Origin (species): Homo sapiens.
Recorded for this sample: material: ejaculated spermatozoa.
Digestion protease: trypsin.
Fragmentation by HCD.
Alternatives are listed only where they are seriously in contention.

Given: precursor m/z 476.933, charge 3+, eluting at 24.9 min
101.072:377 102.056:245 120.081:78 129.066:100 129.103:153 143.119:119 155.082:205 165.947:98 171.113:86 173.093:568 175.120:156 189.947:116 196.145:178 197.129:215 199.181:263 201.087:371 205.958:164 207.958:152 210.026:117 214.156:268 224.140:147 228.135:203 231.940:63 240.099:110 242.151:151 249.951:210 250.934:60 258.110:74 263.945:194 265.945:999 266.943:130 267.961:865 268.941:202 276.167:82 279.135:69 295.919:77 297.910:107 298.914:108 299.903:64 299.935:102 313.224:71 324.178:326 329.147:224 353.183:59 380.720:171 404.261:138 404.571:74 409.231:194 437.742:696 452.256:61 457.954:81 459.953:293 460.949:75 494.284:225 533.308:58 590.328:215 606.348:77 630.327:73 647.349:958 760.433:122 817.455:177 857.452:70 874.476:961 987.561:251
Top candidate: AEQLIGGLGGEKTR
Match confidence: 0.99
Modifications: none
Share of listed intensity explained: 57%
Protein: Dynein axonemal heavy chain 7 (DNAH7, Q8WXX0)
Location: 2876-2889
Precursor neutral mass: 1427.777 Da
Order not fixed by the main ion series: A1-E2
Labelled peaks: 874.476 is y9, 647.349 is y6, 437.742 is y9²⁺, 173.093 is a2, 101.072 is imm. Q, 201.087 is b2, 324.178 is y6²⁺, 214.156 is internal QL-CO, 987.561 is y10, 102.056 is imm. E, 494.284 is y10²⁺, 329.147 is b3, 590.328 is y5, 228.135 is internal IGG, 409.231 is y8²⁺, 817.455 is y8, 380.720 is y7²⁺, 175.120 is y1, 242.151 is internal QL, 404.261 is y3, 760.433 is y7, 143.119 is internal IG-CO, 240.099 is internal EQ-H2O, 171.113 is internal IG, 276.167 is y2, 606.348 is y12-NH3²⁺, 258.110 is internal EQ, 630.327 is y6-NH3, 857.452 is y9-NH3, 533.308 is y4